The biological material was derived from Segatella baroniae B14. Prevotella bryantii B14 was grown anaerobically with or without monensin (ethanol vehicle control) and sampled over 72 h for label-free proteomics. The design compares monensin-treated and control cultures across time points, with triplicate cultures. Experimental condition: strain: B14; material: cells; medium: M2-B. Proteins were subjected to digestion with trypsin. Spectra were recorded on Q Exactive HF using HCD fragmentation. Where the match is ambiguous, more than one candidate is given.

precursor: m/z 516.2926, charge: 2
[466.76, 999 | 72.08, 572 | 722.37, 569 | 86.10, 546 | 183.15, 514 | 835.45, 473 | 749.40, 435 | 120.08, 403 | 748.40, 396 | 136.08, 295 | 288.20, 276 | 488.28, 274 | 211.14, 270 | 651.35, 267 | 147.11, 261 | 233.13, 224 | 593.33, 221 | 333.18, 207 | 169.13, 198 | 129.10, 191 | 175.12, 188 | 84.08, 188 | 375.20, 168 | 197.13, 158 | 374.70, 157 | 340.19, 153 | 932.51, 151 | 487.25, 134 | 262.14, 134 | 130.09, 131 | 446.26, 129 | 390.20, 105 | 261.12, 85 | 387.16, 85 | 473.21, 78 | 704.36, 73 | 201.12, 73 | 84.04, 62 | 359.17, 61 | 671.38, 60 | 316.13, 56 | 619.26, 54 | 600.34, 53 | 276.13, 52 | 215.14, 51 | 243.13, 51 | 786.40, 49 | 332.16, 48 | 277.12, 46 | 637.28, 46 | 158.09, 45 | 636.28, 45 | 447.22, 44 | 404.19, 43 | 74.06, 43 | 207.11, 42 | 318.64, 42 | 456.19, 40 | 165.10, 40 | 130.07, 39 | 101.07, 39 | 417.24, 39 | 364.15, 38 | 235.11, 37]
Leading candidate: VPLEFIADK, probability 99%
Mods: none
Molecular formula: C49H78N10O14
Theoretical neutral mass: 1030.5699 Da
Mass error: +0.7 ppm
Intensity explained: 65%
Bond coverage: 8 of 8
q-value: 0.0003
From protein: Phospholipid/glycerol acyltransferase domain-containing protein (PBR_2330, D8DU59)
Protein positions: 42-50
Species: Segatella baroniae
Identified fragments: 466.76 y8^2 | 72.08 immonium V | 722.37 y6 | 86.10 immonium L/I | 183.15 PL-CO internal | 835.45 y7 | 120.08 immonium F | 211.14 PL internal | 147.11 y1 | 593.33 y5 | 333.18 y3 | 169.13 a2 | 129.10 y1-H2O | 84.08 immonium K-NH3 | 197.13 b2 | 340.19 PLE internal | 932.51 y8 | 487.25 PLEF internal | 262.14 y2 | 130.09 y1-NH3 | 446.26 y4 | 390.20 LEF internal | 704.36 y6-H2O | 84.04 immonium E-H2O | 671.38 PLEFIA internal | 600.34 PLEFI internal | 215.14 LE-CO internal | 243.13 LE internal | 277.12 EF internal | 447.22 FIAD internal
Likely also present: QGFAYSAAPYAEIR/3 at m/z 515.25, with 175.12 y1 | 288.20 y2 | 404.19 b4 | 417.24 y3 | 488.28 y4 | 651.35 y5 | 748.40 y6